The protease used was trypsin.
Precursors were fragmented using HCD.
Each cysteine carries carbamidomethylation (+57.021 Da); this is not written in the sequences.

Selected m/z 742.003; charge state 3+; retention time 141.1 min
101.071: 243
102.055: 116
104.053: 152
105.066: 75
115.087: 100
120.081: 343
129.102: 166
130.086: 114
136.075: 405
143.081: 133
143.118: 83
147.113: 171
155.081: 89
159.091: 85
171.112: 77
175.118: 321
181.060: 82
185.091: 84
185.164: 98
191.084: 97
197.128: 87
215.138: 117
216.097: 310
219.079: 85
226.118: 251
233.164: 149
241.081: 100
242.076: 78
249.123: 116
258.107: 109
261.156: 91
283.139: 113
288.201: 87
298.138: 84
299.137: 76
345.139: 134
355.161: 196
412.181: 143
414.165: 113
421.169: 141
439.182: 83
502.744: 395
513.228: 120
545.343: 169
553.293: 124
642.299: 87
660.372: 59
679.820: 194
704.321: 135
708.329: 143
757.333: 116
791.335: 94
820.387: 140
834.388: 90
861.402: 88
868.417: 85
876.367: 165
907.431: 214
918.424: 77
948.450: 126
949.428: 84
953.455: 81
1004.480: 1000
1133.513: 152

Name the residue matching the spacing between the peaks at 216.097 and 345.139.
For a gap of 129.042, the match is glutamate (E), with residue mass 129.043.

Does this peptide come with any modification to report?
Modifications to report: none.

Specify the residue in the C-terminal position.
It is arginine (R).

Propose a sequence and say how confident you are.
SQESVFMGPQEPSCDSGILR
Assignment confidence: 99%
Next best: none

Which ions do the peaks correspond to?
101.071  Imm-Q
102.055  Imm-E
104.053  Imm-M
120.081  Imm-F
143.118  int GI-CO
155.081  int GP
171.112  int GI
175.118  y(1)
185.091  int PS
216.097  b(2)
226.118  int PQ
258.107  int QE
283.139  int GPQ
288.201  y(2)
345.139  b(3)
355.161  int PQE
412.181  int GPQE
414.165  b(4)-H2O
502.744  y(9)^2
513.228  b(5)-H2O
545.343  y(5)
660.372  y(6)
679.820  y(12)^2
708.329  y(13)^2
791.335  b(7)-H2O
820.387  y(7)
907.431  y(8)
1004.480  y(9)
1133.513  y(10)

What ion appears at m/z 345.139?
m/z 345.139 is labelled b(3), which refers to the first 3 residues (SQE), charge 1+.

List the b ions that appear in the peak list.
b2 and b3.

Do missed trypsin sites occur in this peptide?
There are none.